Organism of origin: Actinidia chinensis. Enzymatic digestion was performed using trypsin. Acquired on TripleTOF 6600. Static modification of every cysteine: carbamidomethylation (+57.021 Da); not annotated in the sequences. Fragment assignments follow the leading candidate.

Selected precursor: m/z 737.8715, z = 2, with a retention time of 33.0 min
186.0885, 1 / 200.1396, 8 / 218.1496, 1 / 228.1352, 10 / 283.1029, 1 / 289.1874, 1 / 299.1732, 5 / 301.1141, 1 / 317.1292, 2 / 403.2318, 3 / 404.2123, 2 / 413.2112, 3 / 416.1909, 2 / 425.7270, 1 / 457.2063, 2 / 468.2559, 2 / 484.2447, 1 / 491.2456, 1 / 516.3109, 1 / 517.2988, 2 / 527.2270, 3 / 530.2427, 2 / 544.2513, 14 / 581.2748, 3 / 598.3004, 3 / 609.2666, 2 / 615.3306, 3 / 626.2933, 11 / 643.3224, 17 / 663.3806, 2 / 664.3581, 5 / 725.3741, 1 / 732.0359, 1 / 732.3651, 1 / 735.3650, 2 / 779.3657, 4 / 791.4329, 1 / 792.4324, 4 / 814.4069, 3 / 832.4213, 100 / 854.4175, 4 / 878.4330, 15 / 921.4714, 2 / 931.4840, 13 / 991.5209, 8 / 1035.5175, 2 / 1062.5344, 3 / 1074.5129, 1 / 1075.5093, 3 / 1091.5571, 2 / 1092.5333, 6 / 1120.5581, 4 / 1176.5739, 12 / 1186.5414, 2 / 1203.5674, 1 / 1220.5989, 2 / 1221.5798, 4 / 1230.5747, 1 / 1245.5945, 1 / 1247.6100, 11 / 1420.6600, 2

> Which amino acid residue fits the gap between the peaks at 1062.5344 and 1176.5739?
The spacing of 114.0395 matches asparagine (N), whose residue mass is 114.0429.

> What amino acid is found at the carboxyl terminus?
That is lysine (K).

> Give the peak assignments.
int. AN at 186.0885, a_2 at 200.1396, b_2 at 228.1352, b_3 at 299.1732, int. ANM at 317.1292, b_4 at 413.2112, int. PPFD at 457.2063, y_4 at 491.2456, b_5-NH3 at 527.2270, b_5 at 544.2513, a_6 at 615.3306, b_6-NH3 at 626.2933, b_6 at 643.3224, y_6 at 735.3650, y_7-H2O at 814.4069, y_7 at 832.4213, y_8 at 931.4840, y_9 at 1062.5344, y_10 at 1176.5739, y_11-NH3 at 1230.5747, y_11 at 1247.6100

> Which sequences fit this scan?
NIANMVPPFDQTK
Estimated probability: 0.99
Alternative assignments: n/a

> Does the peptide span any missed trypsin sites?
Zero.

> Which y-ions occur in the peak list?
y4, y6, y7, y8, y9, y10 and y11.

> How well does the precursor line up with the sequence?
The theoretical m/z is 737.8716, which gives an error of -0.1 ppm.